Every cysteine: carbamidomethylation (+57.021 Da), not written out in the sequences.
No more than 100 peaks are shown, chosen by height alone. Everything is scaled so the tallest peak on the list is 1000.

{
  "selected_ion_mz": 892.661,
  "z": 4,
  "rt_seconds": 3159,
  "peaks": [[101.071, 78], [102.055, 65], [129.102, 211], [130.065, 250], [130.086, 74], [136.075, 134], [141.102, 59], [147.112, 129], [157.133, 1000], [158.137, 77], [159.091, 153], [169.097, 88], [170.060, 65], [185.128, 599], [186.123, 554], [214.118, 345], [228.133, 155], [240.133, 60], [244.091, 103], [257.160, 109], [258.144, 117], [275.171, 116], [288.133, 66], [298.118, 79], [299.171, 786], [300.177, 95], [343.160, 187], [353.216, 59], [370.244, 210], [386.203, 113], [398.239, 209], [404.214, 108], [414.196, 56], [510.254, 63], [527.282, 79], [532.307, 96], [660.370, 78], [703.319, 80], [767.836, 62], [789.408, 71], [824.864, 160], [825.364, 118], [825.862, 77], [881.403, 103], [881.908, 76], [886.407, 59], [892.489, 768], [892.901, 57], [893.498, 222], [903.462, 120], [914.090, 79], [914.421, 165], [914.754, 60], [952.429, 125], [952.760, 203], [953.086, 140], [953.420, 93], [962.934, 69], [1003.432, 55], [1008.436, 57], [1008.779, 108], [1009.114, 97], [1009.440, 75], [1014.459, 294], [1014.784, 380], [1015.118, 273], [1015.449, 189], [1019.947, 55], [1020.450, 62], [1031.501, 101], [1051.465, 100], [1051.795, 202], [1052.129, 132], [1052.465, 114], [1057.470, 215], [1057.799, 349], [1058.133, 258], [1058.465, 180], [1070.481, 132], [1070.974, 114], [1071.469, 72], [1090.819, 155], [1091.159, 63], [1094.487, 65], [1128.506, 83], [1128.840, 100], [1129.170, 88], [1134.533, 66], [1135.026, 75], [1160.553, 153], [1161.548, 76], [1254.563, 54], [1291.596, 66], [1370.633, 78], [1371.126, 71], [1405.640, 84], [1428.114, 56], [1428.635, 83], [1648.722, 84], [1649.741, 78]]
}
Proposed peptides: {"ALNVEWDTDQQKTNYINENMEQNEQKEQK": "99%"}
PTMs: none
Calculated mass: 3566.6220 Da
Intensity explained: 72%
Source protein: Leucine-rich repeat-containing protein 37B (LRRC37B, Q96QE4)
Protein positions: 861-889
Species: Homo sapiens
Neutral mass: 3566.615 Da
Marked peaks: 147.112: y1 +K, 275.171: y2 +Q, 404.214: y3 +E, 532.307: y4 +K, 660.370: y5 +Q, 789.408: y6 +E, 903.462: y7 +N, 1031.501: y8 +Q, 1160.553: y9 +E, 1291.596: y10 +M, 1405.640: y11 +N, 703.319: y11²⁺, 767.836: y12²⁺ +E, 1648.722: y13 +N, 824.864: y13²⁺, 881.403: y14²⁺ +I, 962.934: y15²⁺ +Y, 1019.947: y16²⁺ +N, 1070.481: y17²⁺ +T, 1134.533: y18²⁺ +K, 1370.633: y22²⁺, 914.090: y22³⁺, 952.429: y23³⁺ +D, 1014.459: y24³⁺ +W, 1057.470: y25³⁺ +E, 1128.506: y27³⁺ +NV, 185.128: b2 +AL, 299.171: b3 +N, 398.239: b4 +V, 527.282: b5 +E, 129.102: y1-H2O, 130.086: y1-NH3, 257.160: y2-H2O, 258.144: y2-NH3, 386.203: y3-H2O, 510.254: b5-NH3, 157.133: a2, 370.244: a4, 186.123: internal-NV-CO, 214.118: internal-NV, 228.133: internal-LN, 244.091: internal-DQ, 343.160: internal-NVE, 101.071: Q immonium, 102.055: E immonium, 136.075: Y immonium, 159.091: W immonium, 158.137: a2 iso1, 300.177: b3 iso1, 825.364: y13²⁺ iso1, 825.862: y13²⁺ iso2, 881.908: y14²⁺ iso1, 914.421: y22³⁺ iso1, 914.754: y22³⁺ iso2, 952.760: y23³⁺ iso1, 953.086: y23³⁺ iso2, 953.420: y23³⁺ iso3, 1020.450: y16²⁺ iso1, 1057.799: y25³⁺ iso1, 1058.133: y25³⁺ iso2, 1058.465: y25³⁺ iso3, 1070.974: y17²⁺ iso1, 1071.469: y17²⁺ iso2, 1128.840: y27³⁺ iso1, 1129.170: y27³⁺ iso2, 1135.026: y18²⁺ iso1, 1161.548: y9 iso1, 1371.126: y22²⁺ iso1

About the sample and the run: Origin (species): Homo sapiens. Protein digestion was performed with trypsin. How were the ions fragmented? By HCD.